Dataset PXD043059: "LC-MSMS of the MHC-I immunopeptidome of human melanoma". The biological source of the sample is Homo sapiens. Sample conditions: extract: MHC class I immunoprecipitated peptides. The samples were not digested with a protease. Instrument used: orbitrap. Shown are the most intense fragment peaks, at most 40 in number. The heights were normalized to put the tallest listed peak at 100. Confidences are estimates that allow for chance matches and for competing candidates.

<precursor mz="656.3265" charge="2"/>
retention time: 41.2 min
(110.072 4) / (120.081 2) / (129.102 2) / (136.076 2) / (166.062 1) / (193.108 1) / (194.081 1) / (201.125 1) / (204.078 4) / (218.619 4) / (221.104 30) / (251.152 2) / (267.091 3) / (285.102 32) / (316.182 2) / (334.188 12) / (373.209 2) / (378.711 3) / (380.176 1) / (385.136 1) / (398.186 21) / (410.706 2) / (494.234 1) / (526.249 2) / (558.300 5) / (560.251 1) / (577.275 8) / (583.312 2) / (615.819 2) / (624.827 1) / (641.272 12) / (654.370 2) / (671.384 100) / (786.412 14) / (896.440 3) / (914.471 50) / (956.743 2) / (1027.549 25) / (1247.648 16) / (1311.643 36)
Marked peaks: 110.07 -> immonium H, 221.10 -> b2-CH4SO, 251.15 -> internal HI, 267.09 -> b2-H2O, 285.10 -> b2, 334.19 -> b3-CH4SO, 380.18 -> b3-H2O, 398.19 -> b3, 494.23 -> internal HIQD, 526.25 -> b4, 577.28 -> b5-CH4SO, 641.27 -> b5, 671.38 -> y6, 786.41 -> y7, 914.47 -> y8, 1027.55 -> y9, 1311.64 -> precursor
Possible peptides:
1) M(+15.99)HIQDPASQRL | 0.90
Modified residues: oxidation on M1
Elemental formula: C54H90N18O18S
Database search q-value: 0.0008
Protein match: NAD kinase (NADK, O95544)
Organism: Homo sapiens
Order not shown by the fragments: M1-H2, P6-L11